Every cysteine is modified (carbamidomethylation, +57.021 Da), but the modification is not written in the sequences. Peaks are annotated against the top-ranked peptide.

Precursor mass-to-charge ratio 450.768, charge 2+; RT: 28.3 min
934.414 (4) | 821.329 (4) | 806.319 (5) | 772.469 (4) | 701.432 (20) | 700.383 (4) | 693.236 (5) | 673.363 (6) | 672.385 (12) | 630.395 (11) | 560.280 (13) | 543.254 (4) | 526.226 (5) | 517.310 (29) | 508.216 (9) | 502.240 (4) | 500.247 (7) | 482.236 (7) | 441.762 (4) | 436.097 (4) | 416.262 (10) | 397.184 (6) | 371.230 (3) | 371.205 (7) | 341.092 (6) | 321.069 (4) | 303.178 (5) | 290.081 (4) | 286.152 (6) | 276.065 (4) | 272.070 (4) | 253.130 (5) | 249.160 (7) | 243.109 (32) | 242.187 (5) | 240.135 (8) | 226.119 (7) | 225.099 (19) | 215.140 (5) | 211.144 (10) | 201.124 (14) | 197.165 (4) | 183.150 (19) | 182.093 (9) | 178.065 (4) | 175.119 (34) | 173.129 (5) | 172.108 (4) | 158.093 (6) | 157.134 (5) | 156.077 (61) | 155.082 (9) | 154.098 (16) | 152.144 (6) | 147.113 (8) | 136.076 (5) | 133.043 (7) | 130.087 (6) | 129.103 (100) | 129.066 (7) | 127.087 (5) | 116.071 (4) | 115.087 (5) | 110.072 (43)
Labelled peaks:
175.119 y1 +R
303.178 y2 +Q
416.262 y3 +I
517.310 y4 +T
630.395 y5 +L
701.432 y6 +A
772.469 y7 +A
158.093 y1-NH3
286.152 y2-NH3
182.093 b2-H2O
253.130 b3-H2O
172.108 a2
441.762 p-H2O^2
ID: QAALTIQR
Estimated probability: 99%
Monoisotopic mass: 899.5189 Da; Intensity explained: 21%; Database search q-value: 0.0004; Protein match: Unconventional myosin-Va (Myo5c, E9Q1F5); Stretches of unproven order: none

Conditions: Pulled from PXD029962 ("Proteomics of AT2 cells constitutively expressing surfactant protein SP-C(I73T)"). The sample is from Mus musculus. Recorded for this sample: strain: C57BL/6J; material: isolated lung alveolar type 2 cells; genotype: Sftpc I73T knock-in with Emc3 deletion in AT2 cells (I73T/CreERT;Emc3 flox/flox). Digest: trypsin. Spectra were acquired by HCD fragmentation; the instrument was Q Exactive HF.